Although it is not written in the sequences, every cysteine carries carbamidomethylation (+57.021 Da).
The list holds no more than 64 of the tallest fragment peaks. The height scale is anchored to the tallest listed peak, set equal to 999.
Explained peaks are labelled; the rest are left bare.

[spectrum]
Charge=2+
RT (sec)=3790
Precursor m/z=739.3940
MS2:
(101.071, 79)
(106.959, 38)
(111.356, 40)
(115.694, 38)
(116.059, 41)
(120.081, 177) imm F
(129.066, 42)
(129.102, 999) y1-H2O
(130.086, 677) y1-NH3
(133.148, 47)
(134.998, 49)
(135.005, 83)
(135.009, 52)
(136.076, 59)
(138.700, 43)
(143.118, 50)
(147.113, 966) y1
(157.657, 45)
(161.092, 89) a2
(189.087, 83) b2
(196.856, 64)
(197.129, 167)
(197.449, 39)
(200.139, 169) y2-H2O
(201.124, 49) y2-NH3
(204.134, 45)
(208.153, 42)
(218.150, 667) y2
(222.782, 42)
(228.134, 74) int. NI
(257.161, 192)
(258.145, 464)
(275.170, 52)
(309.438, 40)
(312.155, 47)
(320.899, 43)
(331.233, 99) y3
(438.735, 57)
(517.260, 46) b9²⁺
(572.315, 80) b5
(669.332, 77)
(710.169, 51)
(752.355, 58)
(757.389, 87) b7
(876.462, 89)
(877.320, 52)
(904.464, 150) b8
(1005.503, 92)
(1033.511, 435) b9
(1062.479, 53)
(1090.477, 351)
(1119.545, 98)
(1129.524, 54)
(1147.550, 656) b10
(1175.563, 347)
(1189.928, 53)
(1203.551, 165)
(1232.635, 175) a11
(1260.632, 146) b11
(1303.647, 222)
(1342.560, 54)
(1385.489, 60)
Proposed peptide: TSNIRANFENLAK
Confidence in the match: 99%
Mods: none
Molecular formula: C63H104N20O21
Theoretical neutral mass: 1476.7685 Da
Precursor error: +3.4 ppm
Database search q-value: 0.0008
Protein's organism: Mus musculus
Measured neutral mass: 1476.773 Da

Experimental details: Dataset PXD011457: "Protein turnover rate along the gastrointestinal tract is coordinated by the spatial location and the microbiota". The sample under study is from Mus musculus. Experimental condition: fraction: SAX fraction pH 11. Digestion enzyme: trypsin. Fragmented using HCD.